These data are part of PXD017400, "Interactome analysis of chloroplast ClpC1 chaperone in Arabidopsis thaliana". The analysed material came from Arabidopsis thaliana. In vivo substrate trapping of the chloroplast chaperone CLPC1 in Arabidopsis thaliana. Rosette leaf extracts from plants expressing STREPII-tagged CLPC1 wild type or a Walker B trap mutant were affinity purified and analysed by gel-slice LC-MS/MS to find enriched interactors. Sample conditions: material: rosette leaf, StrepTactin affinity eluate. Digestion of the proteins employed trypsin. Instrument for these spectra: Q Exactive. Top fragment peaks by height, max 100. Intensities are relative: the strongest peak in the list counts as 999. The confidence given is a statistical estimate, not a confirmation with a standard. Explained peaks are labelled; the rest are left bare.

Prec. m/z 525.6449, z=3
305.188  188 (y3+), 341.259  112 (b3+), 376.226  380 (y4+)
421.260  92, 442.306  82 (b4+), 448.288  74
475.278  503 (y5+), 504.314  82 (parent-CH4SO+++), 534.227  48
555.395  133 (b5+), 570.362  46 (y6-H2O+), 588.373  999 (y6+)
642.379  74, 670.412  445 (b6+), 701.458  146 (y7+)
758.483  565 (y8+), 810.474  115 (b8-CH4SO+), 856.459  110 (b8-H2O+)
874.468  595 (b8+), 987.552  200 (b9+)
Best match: KVITLDM(+15.99)GLLVAGTK
How sure: 99%
Molecular formula: C70H127N17O21S; Monoisotopic mass: 1573.9113 Da; Intensity explained: 94%; Cleavages seen: 10 of 14; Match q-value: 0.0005; Protein match: Chaperone protein ClpC1, chloroplastic (CLPC1, Q9FI56); Position in protein: 332-346; Species: Arabidopsis thaliana; Observed mass: 1573.913 Da; Stretches of unproven order: K1-I3, G13-K15